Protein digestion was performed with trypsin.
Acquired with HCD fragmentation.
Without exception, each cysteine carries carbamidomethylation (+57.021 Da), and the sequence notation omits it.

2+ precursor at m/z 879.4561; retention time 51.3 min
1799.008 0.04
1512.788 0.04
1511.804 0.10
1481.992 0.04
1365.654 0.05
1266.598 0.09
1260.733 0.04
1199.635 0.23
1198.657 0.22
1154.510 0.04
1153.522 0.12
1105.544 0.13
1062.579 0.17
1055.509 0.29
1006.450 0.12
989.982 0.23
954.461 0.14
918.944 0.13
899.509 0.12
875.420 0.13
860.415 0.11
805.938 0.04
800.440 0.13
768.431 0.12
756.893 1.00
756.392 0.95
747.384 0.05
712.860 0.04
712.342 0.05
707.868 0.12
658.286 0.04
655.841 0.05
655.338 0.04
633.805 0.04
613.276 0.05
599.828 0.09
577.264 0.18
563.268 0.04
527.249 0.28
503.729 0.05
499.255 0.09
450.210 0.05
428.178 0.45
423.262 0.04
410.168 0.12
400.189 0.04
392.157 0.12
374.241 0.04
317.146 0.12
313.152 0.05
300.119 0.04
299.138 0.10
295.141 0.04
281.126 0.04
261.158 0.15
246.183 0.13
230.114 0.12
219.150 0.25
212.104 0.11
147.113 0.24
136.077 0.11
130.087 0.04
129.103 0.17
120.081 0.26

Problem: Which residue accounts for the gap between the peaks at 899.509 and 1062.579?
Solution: The gap comes to 163.070. The residue that fits is tyrosine (Y), residue mass 163.063.

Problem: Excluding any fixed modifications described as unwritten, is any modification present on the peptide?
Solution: Negative.

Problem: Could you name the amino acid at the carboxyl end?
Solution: Lysine, i.e. K.

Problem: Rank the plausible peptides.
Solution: {"FVPSQHYVYMFLVK": 0.99}

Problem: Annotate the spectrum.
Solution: y_12^2+ M+1 (756.893), y_12^2+ (756.392), immonium F (120.081), a_2 (219.150), y_1 (147.113), y_9 (1199.635), y_1-H2O (129.103), y_8 (1062.579), y_2 (246.183), y_6 (800.440), y_11^2+ (707.868), y_7 (899.509), immonium Y (136.077), y_10-NH3^2+ (655.841), internal PSQHYV (712.342), internal PSQHY (613.276), internal PSQ (313.152), internal PSQH (450.210), y_12-H2O^2+ (747.384), y_13^2+ (805.938), y_1-NH3 (130.087), internal PSQ-H2O (295.141), internal HYVY (563.268)